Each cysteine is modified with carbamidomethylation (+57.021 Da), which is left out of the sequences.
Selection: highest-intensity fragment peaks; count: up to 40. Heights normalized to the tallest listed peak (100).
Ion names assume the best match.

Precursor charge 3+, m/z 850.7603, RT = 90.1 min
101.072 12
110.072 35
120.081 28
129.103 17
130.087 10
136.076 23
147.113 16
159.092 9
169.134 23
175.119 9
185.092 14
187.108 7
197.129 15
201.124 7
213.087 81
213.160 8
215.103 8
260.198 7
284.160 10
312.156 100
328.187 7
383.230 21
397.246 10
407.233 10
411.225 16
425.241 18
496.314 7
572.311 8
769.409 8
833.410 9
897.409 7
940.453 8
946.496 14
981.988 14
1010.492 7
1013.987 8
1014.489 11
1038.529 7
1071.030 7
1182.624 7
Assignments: 312.156 -> b3, 213.087 -> internal PD, 110.072 -> imm H, 120.081 -> imm F, 136.076 -> imm Y, 169.134 -> a2, 383.230 -> a4, 425.241 -> internal PDVL, 129.103 -> y1-H2O, 411.225 -> b4, 147.113 -> y1, 197.129 -> b2, 185.092 -> internal PD-CO, 946.496 -> y8-CH4SO, 981.988 -> y16-CH4SO(2+), 101.072 -> imm Q, 1014.489 -> y16(2+)+i, 284.160 -> a3, 130.087 -> y1-NH3, 407.233 -> y3, 833.410 -> y7-CH4SO, 572.311 -> internal PDVLF, 1013.987 -> y16(2+), 215.103 -> internal DV, 213.160 -> internal VL, 940.453 -> y15(2+), 897.409 -> y7, 1010.492 -> y8, 328.187 -> internal DVL, 1182.624 -> y10-CH4SO, 260.198 -> y2, 187.108 -> internal DV-CO
Best candidate: VPDVLFYDNIQHVIVM(+15.99)EDM(+15.99)LK
ID confidence: very high
Calculated monoisotopic mass: 2549.2546 Da | Mass error: +1.8 ppm | Taxon: Homo sapiens | Neutral mass: 2549.259 Da | Stretches of unproven order: V1-P2, Y7-V13, V15-D18

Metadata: Sample organism: Homo sapiens. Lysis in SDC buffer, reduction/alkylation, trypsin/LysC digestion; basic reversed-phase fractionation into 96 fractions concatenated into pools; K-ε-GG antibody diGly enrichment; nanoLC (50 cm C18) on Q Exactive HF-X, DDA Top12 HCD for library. Proteins were proteolysed with trypsin. Ion dissociation was performed by HCD.